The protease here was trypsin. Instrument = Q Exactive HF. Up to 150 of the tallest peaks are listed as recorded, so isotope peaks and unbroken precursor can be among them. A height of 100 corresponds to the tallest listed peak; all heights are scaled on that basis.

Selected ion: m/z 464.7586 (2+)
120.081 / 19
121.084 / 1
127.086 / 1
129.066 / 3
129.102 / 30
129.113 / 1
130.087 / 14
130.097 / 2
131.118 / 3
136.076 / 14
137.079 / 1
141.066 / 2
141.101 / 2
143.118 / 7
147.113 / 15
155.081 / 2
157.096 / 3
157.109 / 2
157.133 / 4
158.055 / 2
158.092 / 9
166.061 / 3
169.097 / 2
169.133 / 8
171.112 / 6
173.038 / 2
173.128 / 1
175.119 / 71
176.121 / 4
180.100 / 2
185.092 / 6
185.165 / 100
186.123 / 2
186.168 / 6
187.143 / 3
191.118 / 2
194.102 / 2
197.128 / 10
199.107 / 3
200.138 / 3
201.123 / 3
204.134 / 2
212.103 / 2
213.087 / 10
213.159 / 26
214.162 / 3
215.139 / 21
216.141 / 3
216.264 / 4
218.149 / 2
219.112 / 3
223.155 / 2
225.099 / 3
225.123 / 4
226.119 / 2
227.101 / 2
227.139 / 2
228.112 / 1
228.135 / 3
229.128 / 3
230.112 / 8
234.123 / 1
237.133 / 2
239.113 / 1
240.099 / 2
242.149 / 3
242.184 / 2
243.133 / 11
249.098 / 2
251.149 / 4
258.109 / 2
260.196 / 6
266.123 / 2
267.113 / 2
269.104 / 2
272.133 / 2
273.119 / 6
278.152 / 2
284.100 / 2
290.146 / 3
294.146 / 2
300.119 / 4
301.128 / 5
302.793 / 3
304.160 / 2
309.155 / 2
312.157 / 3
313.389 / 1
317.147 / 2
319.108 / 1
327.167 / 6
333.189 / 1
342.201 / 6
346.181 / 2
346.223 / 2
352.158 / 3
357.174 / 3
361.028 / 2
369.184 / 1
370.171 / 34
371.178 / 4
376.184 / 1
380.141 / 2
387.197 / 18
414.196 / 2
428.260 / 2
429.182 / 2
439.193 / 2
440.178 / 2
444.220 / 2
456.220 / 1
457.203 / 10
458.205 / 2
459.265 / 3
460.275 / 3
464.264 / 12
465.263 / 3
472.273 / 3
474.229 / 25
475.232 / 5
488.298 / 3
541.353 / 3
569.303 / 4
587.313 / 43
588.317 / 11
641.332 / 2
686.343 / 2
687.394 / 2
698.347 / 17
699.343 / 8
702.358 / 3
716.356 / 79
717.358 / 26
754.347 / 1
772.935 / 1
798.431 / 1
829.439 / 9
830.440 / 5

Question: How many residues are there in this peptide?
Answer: Length: 8 residues.

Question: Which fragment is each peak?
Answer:
175.119 → y1+
290.146 → y2+
387.197 → y3+
474.229 → y4+
587.313 → y5+
716.356 → y6+
829.439 → y7+
213.159 → b2+
342.201 → b3+
157.109 → y1-H2O+
158.092 → y1-NH3+
272.133 → y2-H2O+
273.119 → y2-NH3+
369.184 → y3-H2O+
370.171 → y3-NH3+
456.220 → y4-H2O+
457.203 → y4-NH3+
569.303 → y5-H2O+
698.347 → y6-H2O+
185.165 → a2+
157.096 → SP-CO internal
173.128 → LS-CO internal
185.092 → SP internal
201.123 → LS internal
213.087 → PD internal
215.139 → IE-CO internal
225.123 → IE-H2O internal
243.133 → IE internal
300.119 → SPD internal
129.113 → immonium R
176.121 → y1+ 13C
186.168 → a2+ 13C
214.162 → b2+ 13C
216.141 → IE-CO internal 13C
371.178 → y3-NH3+ 13C
458.205 → y4-NH3+ 13C
475.232 → y4+ 13C
588.317 → y5+ 13C
717.358 → y6+ 13C
830.440 → y7+ 13C

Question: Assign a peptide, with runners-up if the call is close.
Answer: VIELSPDR [almost certain, 99%]

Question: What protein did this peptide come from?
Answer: Coproporphyrinogen-III oxidase (hemN, B4EZI7, Proteus mirabilis), residues 229 to 236.